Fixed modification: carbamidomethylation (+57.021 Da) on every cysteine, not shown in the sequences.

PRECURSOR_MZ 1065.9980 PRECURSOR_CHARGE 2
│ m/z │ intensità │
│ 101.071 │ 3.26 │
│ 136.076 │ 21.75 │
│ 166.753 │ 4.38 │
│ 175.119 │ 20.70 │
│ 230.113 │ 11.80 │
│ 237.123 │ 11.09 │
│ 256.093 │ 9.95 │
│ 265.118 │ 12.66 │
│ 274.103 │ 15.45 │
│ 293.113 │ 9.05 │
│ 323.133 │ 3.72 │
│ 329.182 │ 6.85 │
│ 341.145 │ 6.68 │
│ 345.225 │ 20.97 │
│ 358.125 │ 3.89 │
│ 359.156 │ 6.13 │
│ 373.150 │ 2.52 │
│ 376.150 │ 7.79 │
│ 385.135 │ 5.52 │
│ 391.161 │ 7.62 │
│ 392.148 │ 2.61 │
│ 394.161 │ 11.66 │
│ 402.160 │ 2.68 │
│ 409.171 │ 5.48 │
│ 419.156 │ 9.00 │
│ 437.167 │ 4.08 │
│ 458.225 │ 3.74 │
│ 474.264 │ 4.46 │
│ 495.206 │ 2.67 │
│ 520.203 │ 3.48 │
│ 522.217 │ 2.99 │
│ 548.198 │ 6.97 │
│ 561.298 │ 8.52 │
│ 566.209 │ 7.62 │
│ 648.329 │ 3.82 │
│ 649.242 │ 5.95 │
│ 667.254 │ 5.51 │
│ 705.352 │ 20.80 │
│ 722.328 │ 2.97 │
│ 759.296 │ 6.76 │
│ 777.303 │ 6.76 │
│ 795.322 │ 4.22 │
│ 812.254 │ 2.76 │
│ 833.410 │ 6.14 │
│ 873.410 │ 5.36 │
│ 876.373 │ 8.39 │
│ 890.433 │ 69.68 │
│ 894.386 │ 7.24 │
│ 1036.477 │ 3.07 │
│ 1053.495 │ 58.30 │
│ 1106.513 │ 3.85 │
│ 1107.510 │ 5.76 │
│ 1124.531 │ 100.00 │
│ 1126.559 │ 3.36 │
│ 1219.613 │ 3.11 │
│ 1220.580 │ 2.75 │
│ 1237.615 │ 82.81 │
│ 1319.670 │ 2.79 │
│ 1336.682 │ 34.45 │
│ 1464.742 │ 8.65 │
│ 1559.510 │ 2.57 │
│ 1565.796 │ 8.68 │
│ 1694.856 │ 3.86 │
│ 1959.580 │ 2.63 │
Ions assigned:
| m/z | ion |
|---|---|
| 175.119 | y1 +R |
| 345.225 | y3 +GL |
| 474.264 | y4 +E |
| 561.298 | y5 +S |
| 648.329 | y6 +S |
| 705.352 | y7 +G |
| 833.410 | y8 +Q |
| 890.433 | y9 +G |
| 1053.495 | y10 +Y |
| 1124.531 | y11 +A |
| 1237.615 | y12 +I |
| 1336.682 | y13 +V |
| 1464.742 | y14 +Q |
| 1565.796 | y15 +T |
| 274.103 | b3 +GDT |
| 437.167 | b4 +Y |
| 566.209 | b5 +E |
| 667.254 | b6 +T |
| 795.322 | b7 +Q |
| 894.386 | b8 +V |
| 873.410 | y9-NH3 |
| 1036.477 | y10-NH3 |
| 1106.513 | y11-H2O |
| 1107.510 | y11-NH3 |
| 1219.613 | y12-H2O |
| 1220.580 | y12-NH3 |
| 1319.670 | y13-NH3 |
| 256.093 | b3-H2O |
| 419.156 | b4-H2O |
| 548.198 | b5-H2O |
| 649.242 | b6-H2O |
| 777.303 | b7-H2O |
| 876.373 | b8-H2O |
| 409.171 | a4 |
| 230.113 | internal TQ |
| 237.123 | internal TY-CO |
| 265.118 | internal TY |
| 293.113 | internal YE |
| 329.182 | internal TQV |
| 341.145 | internal ETQ-H2O |
| 359.156 | internal ETQ |
| 376.150 | internal TYE-H2O |
| 394.161 | internal TYE |
| 458.225 | internal ETQV |
| 495.206 | internal TYET |
| 522.217 | internal YETQ |
| 101.071 | imm. Q |
| 136.076 | imm. Y |
Peptide call: GDTYETQVIAYGQGSSEGLR
Estimated probability: 0.99
Precursor error: -2.4 ppm; Intensity explained: 92%; Bonds covered: 16 of 19; Source protein: 3-hydroxyanthranilate 3,4-dioxygenase (HAAO, P46952); Residues: 204-223; Protein's organism: Homo sapiens; Order not fixed by the main ion series: G1-T3, G18-L19

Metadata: Sample from Homo sapiens. Sample details: clinical group: histologically normal; time: adult; material: liver; extract: basic reversed-phase peptide fractionation; method: basic reversed-phase fractionation, LTQ Orbitrap Velos; fraction: 21. Ion dissociation was performed by HCD.